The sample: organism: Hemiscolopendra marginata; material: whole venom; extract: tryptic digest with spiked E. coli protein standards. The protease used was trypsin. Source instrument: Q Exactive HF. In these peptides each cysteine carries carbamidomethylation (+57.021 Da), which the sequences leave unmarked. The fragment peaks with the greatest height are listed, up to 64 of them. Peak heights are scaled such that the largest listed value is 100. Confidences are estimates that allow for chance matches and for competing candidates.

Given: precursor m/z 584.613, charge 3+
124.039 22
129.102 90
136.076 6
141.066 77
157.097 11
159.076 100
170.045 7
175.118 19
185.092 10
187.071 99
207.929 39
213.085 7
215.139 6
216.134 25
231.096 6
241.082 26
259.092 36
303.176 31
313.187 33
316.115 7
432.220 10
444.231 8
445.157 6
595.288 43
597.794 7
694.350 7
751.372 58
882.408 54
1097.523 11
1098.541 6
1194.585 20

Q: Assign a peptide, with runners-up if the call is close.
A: GEEELPSKMGVYEQR - 0.99

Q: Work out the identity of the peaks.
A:
129.10  GV-28 internal
136.08  immonium Y
157.10  GV internal
159.08  a2
175.12  y1
185.09  PS internal
187.07  b2
216.13  SK internal
231.10  EE-28 internal
241.08  EE-18 internal
259.09  EE internal
303.18  y2
313.19  PSK internal
316.12  b3
432.22  y3
445.16  b4
595.29  y4
597.79  y10^2
694.35  y5
751.37  y6
882.41  y7
1097.52  y9
1194.59  y10

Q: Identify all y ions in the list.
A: y1, y2, y3, y4, y5, y6, y7, y9 and y10.

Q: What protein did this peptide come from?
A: Scol-GGT (A0A646QER6, Hemiscolopendra marginata), residues 27 to 41; it is shared, with other genes numbering 1.

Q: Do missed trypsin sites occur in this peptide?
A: Number missed: 1, directly after K8.